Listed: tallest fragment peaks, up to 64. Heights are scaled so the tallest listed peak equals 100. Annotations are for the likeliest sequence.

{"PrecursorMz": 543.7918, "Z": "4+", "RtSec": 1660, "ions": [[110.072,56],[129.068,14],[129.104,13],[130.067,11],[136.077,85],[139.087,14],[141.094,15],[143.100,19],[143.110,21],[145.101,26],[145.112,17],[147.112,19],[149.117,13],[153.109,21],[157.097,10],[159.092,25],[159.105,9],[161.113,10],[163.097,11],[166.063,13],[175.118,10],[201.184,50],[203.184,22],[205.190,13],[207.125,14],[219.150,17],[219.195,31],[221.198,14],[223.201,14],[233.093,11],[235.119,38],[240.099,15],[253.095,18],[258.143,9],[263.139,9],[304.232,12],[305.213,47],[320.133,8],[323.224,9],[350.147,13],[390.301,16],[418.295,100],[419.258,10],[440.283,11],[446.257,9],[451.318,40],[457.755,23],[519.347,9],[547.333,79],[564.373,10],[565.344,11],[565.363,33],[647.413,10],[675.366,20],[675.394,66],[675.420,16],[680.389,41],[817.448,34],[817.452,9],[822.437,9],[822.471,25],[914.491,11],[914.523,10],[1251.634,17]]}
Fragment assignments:
* 451.318 = y1+
* 565.363 = y2+
* 680.389 = y3+
* 817.448 = y4+
* 914.491 = y5+
* 457.755 = y5++
* 1251.634 = y8+
* 418.295 = b1+
* 547.333 = b2+
* 675.394 = b3+
* 822.471 = b4+
* 390.301 = a1+
* 519.347 = a2+
* 647.413 = a3+
* 207.125 = internal PH-CO
* 235.119 = internal PH
* 253.095 = internal HD
* 263.139 = internal VY
* 350.147 = internal PHD
* 110.072 = imm H
* 136.077 = imm Y
* 305.213 = intact tag
Possible peptides:
* (+304.21)-IEQFVYSSPHDNK(+304.21) (99%)
Mods: an iTRAQ 8-plex tag on the N-terminus and an iTRAQ 8-plex tag on K13
Explained intensity: 55%
Backbone bonds with an ion: 10 of 12
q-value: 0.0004
Precursor neutral mass: 2171.138 Da

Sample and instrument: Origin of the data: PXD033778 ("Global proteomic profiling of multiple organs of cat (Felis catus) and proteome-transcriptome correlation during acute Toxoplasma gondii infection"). The sample was obtained from Felis catus. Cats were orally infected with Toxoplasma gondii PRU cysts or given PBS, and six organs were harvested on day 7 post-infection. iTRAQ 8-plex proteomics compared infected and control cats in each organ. Recorded for this sample: time: 7 days post-infection. Protease: trypsin. The mass spectrometer was TripleTOF 5600.